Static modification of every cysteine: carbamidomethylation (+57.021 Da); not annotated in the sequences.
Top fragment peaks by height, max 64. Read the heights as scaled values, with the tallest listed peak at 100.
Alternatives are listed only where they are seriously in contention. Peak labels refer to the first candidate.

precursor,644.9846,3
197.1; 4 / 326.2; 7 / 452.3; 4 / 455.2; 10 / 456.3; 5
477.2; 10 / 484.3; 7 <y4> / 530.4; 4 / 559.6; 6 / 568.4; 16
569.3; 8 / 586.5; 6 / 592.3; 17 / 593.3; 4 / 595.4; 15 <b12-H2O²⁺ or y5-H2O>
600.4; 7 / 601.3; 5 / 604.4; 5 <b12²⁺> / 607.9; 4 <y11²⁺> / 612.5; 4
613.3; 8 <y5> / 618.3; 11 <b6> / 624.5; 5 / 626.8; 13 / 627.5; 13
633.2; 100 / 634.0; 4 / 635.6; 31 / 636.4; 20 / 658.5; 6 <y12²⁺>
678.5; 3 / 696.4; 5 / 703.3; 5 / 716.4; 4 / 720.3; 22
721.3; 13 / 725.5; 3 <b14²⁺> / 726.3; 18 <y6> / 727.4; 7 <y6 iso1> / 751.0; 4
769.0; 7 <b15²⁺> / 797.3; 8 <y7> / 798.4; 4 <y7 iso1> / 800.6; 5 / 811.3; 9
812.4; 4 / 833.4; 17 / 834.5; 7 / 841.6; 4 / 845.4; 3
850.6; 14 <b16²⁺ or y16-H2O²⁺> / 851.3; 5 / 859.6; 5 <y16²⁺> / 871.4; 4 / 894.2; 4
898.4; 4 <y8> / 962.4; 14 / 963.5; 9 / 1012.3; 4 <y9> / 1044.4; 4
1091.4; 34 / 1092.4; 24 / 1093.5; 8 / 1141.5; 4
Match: SQTTTVTTTNTAIESYSK
Assignment confidence: probable, 90%
Competing matches: none in contention
Modifications: none
Mass error: -0.2 ppm
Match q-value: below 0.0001

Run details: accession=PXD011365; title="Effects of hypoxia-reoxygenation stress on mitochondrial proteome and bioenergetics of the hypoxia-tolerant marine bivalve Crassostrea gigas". Material from Magallana gigas was analysed. Experimental condition: material: gill mitochondria; extract: phosphoprotein-enriched mitochondrial proteins. Peptides were generated by digestion with trypsin. Low-resolution MS/MS; allow 0.5 m/z on fragment masses.